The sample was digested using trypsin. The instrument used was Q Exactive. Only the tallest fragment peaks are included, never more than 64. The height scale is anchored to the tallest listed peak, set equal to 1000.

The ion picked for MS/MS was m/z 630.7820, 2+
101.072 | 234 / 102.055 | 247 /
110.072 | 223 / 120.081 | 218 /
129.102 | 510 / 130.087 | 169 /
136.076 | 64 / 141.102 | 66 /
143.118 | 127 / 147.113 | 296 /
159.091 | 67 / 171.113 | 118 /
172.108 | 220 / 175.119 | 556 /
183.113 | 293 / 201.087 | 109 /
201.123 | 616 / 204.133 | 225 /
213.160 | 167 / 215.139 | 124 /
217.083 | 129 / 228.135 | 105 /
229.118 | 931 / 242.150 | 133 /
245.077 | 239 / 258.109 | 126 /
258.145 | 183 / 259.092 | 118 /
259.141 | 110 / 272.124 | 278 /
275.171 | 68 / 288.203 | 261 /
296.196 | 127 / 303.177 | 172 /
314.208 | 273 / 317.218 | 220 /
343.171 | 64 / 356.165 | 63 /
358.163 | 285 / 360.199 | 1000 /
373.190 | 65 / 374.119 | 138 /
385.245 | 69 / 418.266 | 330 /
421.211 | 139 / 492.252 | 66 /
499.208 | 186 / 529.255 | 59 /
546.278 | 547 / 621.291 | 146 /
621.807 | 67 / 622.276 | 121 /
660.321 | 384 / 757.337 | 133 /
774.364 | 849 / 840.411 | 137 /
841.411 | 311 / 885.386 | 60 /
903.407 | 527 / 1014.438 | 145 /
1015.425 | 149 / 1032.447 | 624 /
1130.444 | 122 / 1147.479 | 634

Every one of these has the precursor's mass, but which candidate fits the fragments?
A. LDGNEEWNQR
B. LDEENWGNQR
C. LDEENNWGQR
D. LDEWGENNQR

LDEENNWGQR, listed as C.

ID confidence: almost certain, 99%
Annotation: imm(Q) 101.072, imm(E) 102.055, imm(W) 159.091, y1 175.119, a2 201.123, internal-DE-CO 217.083, b2 229.118, internal-DE 245.077, internal-EE 259.092, y2 303.177, y3-NH3 343.171, b3 358.163, y3 360.199, internal-DEE 374.119, y4-NH3 529.255, y4 546.278, precursor-NH3^2 622.276, y5 660.321, y6-NH3 757.337, y6 774.364, y7 903.407, y8-H2O 1014.438, y8-NH3 1015.425, y8 1032.447, y9-NH3 1130.444, y9 1147.479